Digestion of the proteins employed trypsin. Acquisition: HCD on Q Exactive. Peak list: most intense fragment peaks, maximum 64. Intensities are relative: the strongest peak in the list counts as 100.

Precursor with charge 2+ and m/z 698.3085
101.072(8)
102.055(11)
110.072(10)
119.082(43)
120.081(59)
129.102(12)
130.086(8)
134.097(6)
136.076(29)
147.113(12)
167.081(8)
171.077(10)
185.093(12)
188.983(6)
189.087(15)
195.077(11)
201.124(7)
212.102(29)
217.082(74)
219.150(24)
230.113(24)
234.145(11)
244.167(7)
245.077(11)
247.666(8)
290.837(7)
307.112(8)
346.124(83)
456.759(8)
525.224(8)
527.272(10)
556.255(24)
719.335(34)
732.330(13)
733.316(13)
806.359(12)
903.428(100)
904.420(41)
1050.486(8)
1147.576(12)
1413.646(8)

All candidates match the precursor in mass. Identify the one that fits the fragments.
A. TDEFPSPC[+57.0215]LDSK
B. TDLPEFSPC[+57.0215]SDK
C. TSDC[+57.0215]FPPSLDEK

Answer: A (TDEFPSPC[+57.0215]LDSK). The number of matched b and y ions is 8 for A, 3 for B and 2 for C.

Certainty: 99%
Identified fragments: 903.43 [y(8)], 346.12 [b(3)], 217.08 [b(2)], 120.08 [Imm-F], 719.34 [y(6)], 189.09 [a(2)], 185.09 [internal PS], 147.11 [y(1)], 806.36 [y(7)], 129.10 [y(1)-H2O], 102.06 [Imm-E], 234.15 [y(2)], 245.08 [internal DE], 167.08 [internal PS-H2O], 1050.49 [y(9)], 130.09 [y(1)-NH3]